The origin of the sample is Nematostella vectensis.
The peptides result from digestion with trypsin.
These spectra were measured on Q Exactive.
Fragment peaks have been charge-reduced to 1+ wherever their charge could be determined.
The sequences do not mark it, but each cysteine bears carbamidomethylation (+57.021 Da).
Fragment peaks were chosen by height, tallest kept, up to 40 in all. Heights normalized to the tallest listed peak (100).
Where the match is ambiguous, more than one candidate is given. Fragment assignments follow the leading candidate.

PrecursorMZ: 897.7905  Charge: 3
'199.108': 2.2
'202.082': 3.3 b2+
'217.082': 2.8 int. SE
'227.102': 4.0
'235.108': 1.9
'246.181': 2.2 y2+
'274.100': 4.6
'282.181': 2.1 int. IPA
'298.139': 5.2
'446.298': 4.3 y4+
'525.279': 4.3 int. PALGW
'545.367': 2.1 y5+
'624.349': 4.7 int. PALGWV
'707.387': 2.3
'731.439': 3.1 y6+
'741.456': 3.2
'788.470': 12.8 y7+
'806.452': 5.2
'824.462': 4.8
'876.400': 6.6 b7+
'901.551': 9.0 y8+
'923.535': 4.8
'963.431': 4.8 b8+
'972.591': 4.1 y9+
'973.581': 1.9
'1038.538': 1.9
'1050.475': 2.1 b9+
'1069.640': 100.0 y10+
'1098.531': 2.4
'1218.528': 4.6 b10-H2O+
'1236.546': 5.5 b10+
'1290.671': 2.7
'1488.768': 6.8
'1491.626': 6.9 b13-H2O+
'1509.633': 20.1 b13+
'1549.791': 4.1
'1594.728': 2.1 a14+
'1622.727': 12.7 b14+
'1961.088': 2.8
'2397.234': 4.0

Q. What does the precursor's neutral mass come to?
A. The neutral mass is 2690.350 Da, from (m/z − 1.00728) × 3.

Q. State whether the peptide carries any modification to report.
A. No.

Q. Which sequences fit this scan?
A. SNYFNHLSSWSEGIPALGWVTVVK
Reliability: almost certain, 99%

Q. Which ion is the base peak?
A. m/z 1069.640 is due to y10+, that is, the last 10 residues (PALGWVTVVK), charge 1+.

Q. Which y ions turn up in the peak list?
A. y2, y4, y5, y6, y7, y8, y9 and y10.